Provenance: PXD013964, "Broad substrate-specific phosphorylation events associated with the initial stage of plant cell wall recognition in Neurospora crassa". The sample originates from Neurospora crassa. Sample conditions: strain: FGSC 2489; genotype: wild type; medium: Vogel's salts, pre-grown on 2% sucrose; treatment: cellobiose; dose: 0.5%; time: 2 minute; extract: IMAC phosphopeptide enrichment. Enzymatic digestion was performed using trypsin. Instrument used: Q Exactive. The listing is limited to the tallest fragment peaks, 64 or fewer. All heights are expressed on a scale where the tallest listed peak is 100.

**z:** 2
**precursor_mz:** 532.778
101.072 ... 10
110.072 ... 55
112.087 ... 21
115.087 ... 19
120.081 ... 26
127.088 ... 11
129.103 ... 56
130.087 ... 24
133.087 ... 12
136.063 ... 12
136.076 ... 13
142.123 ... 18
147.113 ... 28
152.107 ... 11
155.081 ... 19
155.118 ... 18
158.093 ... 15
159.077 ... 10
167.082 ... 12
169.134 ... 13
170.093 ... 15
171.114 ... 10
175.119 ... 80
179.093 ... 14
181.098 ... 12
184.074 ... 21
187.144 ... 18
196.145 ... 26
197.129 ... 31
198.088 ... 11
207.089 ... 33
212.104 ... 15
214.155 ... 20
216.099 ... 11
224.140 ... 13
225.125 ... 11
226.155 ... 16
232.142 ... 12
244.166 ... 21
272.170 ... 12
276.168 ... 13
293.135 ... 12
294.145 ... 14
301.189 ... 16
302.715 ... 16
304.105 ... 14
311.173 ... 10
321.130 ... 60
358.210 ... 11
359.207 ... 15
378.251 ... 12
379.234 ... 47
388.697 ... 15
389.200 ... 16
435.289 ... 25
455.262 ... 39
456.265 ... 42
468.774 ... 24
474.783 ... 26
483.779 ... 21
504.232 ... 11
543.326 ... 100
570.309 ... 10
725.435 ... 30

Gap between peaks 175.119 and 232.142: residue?
It works out to 57.023, which fits glycine (G) (residue mass 57.021).

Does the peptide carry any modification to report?
Yes: phosphorylation on S3.

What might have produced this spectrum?
QLS(+79.97)LPTLGR - 99%

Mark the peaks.
ion	m/z
a1	101.07
immonium R-NH3	112.09
y1-NH3	158.09
y1	175.12
a2	214.16
b2-H2O	224.14
b2-NH3	225.13
y2	232.14
y5²⁺	272.17
b3-H3PO4	311.17
y5	543.33
y7-H3PO4	725.44

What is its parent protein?
Uncharacterized protein (NCU09032, Q7S2U3), residues 733 to 741.

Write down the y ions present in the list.
y1, y2 and y5.

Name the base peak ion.
The signal at m/z 543.326 corresponds to y5, namely the last 5 residues (PTLGR), charge 1+.